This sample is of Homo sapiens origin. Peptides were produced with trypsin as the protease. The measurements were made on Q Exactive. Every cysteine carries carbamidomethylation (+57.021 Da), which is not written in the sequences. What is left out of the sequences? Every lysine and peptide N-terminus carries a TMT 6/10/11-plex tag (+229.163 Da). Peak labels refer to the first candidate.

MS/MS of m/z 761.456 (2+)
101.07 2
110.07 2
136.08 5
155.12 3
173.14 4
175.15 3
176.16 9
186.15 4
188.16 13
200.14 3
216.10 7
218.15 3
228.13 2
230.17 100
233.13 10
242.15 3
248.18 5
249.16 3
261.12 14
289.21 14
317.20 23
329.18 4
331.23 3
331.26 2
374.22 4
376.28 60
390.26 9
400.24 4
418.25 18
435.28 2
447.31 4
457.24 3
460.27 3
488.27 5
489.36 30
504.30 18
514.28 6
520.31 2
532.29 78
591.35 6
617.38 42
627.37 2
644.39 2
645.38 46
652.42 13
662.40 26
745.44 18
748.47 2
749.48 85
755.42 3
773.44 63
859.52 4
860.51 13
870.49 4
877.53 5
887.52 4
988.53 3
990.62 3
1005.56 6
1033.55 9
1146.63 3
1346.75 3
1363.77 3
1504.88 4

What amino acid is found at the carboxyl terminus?
Lysine [K].

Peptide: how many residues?
Its length is 9 residues.

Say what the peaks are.
376.28 is y(1) +K, 489.36 is y(2) +I, 652.42 is y(3) +Y, 749.48 is y(4) +P, 877.53 is y(5) +Q, 990.62 is y(6) +L, 317.20 is b(1) +S, 418.25 is b(2) +T, 532.29 is b(3) +N, 645.38 is b(4) +L, 773.44 is b(5) +Q, 870.49 is b(6) +P, 1033.55 is b(7) +Y, 1146.63 is b(8) +I, 860.51 is y(5)-NH3, 400.24 is b(2)-H2O, 514.28 is b(3)-H2O, 627.37 is b(4)-H2O, 755.42 is b(5)-H2O, 289.21 is a(1), 390.26 is a(2), 504.30 is a(3), 617.38 is a(4), 745.44 is a(5), 1005.56 is a(7), 200.14 is NL-CO internal, 216.10 is TN internal, 228.13 is NL internal, 233.13 is PY-CO internal, 242.15 is LQ internal, 261.12 is PY internal, 329.18 is TNL internal, 457.24 is TNLQ internal, 136.08 is imm(Y), 230.17 is cleaved tag

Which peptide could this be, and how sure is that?
STNLQPYIK [0.99]